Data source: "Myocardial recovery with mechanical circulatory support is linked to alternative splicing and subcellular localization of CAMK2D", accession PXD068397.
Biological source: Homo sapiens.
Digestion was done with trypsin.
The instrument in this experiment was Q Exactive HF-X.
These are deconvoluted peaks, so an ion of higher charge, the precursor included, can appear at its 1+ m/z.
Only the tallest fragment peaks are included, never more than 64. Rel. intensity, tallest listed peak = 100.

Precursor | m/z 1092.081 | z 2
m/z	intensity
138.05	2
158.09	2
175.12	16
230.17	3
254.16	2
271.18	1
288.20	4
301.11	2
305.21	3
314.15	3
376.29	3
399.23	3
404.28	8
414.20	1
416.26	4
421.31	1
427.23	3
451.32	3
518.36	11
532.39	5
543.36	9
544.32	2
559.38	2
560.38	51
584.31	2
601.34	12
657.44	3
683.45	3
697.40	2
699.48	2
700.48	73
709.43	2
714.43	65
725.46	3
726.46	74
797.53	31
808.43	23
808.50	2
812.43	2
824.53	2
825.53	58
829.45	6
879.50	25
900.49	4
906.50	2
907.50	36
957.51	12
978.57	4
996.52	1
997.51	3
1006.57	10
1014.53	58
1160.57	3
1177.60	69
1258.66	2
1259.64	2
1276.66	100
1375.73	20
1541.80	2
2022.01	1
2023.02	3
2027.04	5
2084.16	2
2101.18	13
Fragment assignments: y1 +R 175.12; y2 +I 288.20; y3 +Q 416.26; y4 +Q 544.32; y5 +G 601.34; y6 +I 714.43; y7 +D 829.45; y8 +A 900.49; y9 +G 957.51; y10 +G 1014.53; y11 +Y 1177.60; y12 +V 1276.66; y13 +V 1375.73; b1 +(+304.21)-V 404.28; b2 +R 560.38; b3 +P 657.44; b4 +C(+47.98) 808.43; b5 +V 907.50; b6 +V 1006.57; y1-NH3 158.09; y2-NH3 271.18; y3-NH3 399.23; y5-NH3 584.31; y6-NH3 697.40; y7-NH3 812.43; y10-H2O 996.52; y10-NH3 997.51; y11-NH3 1160.57; y12-H2O 1258.66; y12-NH3 1259.64; b2-NH3 543.36; a1 376.29; a2 532.39; a5 879.50; a6 978.57; int(RP) 254.16; int(GGAD) 301.11; int(GQQ) 314.15; int(DIGQ) 414.20; int(IGQQ) 427.23; cleaved tag 305.21
Likeliest peptide: (+304.21)-VRPC(+47.98)VVYGGADIGQQIR - 90%
Mods: a TMTpro tag on the N-terminus and trioxidation on C4
Molecular formula: C87[13C]7H156N26[15N]2O29S
Calculated mass: 2182.1489 Da
Explained intensity: 66%
Cleavages seen: 16 of 16
Precursor neutral mass: 2182.147 Da